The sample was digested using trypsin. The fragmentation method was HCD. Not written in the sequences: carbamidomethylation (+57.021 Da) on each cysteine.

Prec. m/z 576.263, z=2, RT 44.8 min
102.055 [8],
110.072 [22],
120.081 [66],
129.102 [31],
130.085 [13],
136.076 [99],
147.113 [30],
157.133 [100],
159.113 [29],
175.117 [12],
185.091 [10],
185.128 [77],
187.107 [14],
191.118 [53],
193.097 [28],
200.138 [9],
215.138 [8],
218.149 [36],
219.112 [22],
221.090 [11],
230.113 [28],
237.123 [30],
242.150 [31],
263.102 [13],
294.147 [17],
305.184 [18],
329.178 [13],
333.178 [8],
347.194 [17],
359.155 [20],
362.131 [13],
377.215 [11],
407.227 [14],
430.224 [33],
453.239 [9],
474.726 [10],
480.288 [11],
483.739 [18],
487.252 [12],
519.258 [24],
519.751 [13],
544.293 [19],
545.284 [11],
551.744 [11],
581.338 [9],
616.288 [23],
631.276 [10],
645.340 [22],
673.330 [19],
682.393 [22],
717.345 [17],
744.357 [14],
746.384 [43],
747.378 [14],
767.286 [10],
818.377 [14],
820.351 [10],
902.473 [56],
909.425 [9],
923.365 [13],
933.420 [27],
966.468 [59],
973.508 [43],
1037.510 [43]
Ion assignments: 147.113 y1 +K; 218.149 y2 +A; 333.178 y3 +D; 430.224 y4 +P; 616.288 y6 +GE; 717.345 y7 +T; 818.377 y8 +T; 933.420 y9 +D; 219.112 b2 +AF; 129.102 y1-18; 130.085 y1-17; 200.138 y2-18; 191.118 a2; 102.055 immonium E; 120.081 immonium F
Potential peptides: {"AFDTTGEPDAK": "99%"}
Modified residues: none; Calculated mass: 1150.5142 Da; Backbone bonds with an ion: 8 of 10; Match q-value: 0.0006; Residues the ladder does not order: A1-F2, G6-E7